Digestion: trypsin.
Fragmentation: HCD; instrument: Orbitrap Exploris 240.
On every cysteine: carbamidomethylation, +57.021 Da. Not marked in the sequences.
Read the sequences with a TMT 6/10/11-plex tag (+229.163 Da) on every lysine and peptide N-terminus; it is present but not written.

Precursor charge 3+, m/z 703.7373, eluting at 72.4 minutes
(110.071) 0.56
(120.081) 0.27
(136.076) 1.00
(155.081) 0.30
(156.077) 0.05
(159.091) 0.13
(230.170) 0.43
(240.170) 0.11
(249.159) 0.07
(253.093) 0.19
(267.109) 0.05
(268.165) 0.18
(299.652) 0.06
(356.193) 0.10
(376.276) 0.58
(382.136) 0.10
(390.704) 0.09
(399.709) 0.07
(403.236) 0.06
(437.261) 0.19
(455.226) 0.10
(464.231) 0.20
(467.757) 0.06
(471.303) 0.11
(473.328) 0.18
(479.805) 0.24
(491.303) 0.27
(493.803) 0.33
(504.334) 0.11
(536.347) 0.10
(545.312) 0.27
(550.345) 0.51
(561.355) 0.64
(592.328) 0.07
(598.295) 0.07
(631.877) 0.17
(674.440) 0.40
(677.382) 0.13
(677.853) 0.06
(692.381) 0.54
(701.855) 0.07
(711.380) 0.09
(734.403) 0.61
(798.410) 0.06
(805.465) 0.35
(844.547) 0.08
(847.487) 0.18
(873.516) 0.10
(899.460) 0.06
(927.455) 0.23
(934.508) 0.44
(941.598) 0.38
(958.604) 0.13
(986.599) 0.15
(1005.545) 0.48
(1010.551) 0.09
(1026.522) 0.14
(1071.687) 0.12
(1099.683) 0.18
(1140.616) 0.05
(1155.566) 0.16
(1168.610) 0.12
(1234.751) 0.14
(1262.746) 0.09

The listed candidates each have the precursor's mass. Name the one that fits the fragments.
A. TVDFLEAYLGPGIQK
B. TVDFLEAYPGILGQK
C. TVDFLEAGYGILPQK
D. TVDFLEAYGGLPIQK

Answer B: TVDFLEAYPGILGQK. Tally of matched b and y ions: 11 for A, 13 for B, 7 for C and 10 for D.

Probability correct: 0.99
Matched peaks: 120.08 [imm(F)]; 136.08 [imm(Y)]; 155.08 [int PG]; 230.17 [cleaved tag]; 268.17 [int PGI]; 376.28 [y1]; 471.30 [y7 2+]; 504.33 [y2]; 545.31 [b3]; 561.36 [y3]; 674.44 [y4]; 692.38 [b4]; 805.47 [b5]; 844.55 [y6]; 934.51 [b6]; 941.60 [y7]; 1005.55 [b7]; 1140.62 [a8]; 1168.61 [b8]